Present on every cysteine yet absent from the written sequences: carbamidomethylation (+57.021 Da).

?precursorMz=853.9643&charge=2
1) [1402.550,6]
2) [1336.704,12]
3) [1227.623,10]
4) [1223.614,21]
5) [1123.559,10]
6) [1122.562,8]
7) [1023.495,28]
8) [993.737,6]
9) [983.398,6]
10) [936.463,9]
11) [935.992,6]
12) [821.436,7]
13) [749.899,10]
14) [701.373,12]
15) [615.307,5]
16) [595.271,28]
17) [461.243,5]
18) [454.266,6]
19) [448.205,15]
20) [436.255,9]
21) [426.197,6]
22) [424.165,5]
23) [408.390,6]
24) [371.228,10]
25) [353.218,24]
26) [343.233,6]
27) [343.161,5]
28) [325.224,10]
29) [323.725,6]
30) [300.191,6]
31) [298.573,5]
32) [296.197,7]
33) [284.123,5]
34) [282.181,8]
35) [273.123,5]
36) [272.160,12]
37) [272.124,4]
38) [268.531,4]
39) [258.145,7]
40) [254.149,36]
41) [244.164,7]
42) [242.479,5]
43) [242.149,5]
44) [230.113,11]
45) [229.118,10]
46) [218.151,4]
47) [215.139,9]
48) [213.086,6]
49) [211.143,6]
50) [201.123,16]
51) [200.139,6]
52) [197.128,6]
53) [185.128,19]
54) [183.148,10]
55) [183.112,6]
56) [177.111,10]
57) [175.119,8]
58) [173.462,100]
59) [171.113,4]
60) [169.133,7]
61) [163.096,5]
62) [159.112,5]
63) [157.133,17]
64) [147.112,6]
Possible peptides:
- ALSVLTVSDLIFGDEK	99%
PTMs: none | Chemical formula: C77H127N17O26 | Theoretical neutral mass: 1705.9138 Da | Precursor error: +0.1 ppm | Matched intensity: 43%
Fragment annotation:
| m/z | ion |
|---|---|
| 147.11 | y1 |
| 448.21 | y4 |
| 595.27 | y5 |
| 821.44 | y7 |
| 936.46 | y8 |
| 1023.50 | y9 |
| 1122.56 | y10 |
| 1223.61 | y11 |
| 1336.70 | y12 |
| 185.13 | b2 |
| 272.16 | b3 |
| 371.23 | b4 |
| 258.15 | y2-H2O |
| 254.15 | b3-H2O |
| 353.22 | b4-H2O |
| 157.13 | a2 |
| 244.16 | a3 |
| 343.23 | a4 |
| 282.18 | internal LSV-H2O |
| 300.19 | internal LSV |
| 1123.56 | y10 iso1 |

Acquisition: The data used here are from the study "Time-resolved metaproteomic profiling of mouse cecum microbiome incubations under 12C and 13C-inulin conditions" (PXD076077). For digestion, trypsin was used. Tandem mass spectra were obtained on Orbitrap Fusion by means of HCD fragmentation.